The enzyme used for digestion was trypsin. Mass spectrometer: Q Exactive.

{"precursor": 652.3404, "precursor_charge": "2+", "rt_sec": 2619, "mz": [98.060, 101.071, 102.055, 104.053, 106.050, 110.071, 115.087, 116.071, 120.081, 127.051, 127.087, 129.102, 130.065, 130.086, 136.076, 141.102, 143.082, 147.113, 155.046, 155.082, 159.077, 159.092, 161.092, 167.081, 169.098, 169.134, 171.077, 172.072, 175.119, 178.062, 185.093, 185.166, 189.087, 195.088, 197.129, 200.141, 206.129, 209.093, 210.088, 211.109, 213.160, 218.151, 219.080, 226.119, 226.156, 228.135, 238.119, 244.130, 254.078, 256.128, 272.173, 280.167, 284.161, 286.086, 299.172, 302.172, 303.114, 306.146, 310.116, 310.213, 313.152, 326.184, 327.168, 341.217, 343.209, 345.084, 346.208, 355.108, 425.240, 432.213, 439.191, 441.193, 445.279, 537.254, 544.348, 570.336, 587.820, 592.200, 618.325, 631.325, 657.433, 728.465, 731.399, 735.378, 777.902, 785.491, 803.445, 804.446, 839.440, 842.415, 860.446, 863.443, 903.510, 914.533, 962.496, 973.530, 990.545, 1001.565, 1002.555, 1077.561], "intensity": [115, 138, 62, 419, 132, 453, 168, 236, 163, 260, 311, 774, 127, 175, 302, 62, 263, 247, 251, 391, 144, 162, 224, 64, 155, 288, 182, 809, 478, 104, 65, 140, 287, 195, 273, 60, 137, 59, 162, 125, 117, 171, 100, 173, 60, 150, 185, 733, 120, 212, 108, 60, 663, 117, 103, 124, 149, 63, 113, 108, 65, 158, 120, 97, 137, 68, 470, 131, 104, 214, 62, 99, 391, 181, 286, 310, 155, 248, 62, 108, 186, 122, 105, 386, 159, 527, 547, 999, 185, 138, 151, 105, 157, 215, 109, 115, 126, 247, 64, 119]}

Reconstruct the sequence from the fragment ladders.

The neutral mass of the precursor (m/z 652.3404, 2+) is 1302.666 Da.

Stepping through the y ions from the C-terminus, beginning from water plus a proton (19.018):
y1 147.113: +128.095 = K
y2 218.151: +71.038 = A
y ion 346.208: +128.057 = perhaps Q, or A + G (order unknown)
y ion 445.279: +99.071 = V
y ion 544.348: +99.069 = V
y ion 657.433: +113.085 = L/I
y ion 728.465: +71.032 = A
y ion 785.491: +57.026 = G
y ion 914.533: +129.042 = E
y ion 1001.565: +87.032 = S
Last y -> MH+ (whole peptide): 302.11 = a gap, left open

b series, read from the N-terminus, beginning at a proton (1.007):
b2 172.072: +171.065 = perhaps G + N (order unknown)
b3 303.114: +131.042 = M

Reading, N- to C-terminus: [gap 171.065]MSEGALVV[gap 128.057]AK (unresolved stretches are given as masses). L stands for leucine or isoleucine, which have the same mass.

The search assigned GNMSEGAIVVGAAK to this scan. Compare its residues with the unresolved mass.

- GN: calculated 171.064, observed 171.065
- GA: calculated 128.059, observed 128.057
Its calculated mass is 1302.660 Da, and the precursor gives 1302.666.

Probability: 99%
Peak identities: Imm-E (102.06) | Imm-M (104.05) | y1-H2O (129.10) | y1-NH3 (130.09) | y1 (147.11) | b2-NH3 (155.05) | b2 (172.07) | y2-H2O (200.14) | y2 (218.15) | int. VGA (228.14) | b3-NH3 (286.09) | int. VGAA (299.17) | b3 (303.11) | int. GAIV (341.22) | y4 (346.21) | y5 (445.28) | y6 (544.35) | y7 (657.43) | y8 (728.47) | y9 (785.49) | y10 (914.53) | y11 (1001.57)
Likely interfering peptide: GPASSVPVTYAPR, 2+, precursor 651.35. Ions: b2 (155.08) | y1 (175.12) | b3 (226.12) | y2 (272.17) | b4 (313.15) | y3 (343.21) | y7 (803.45)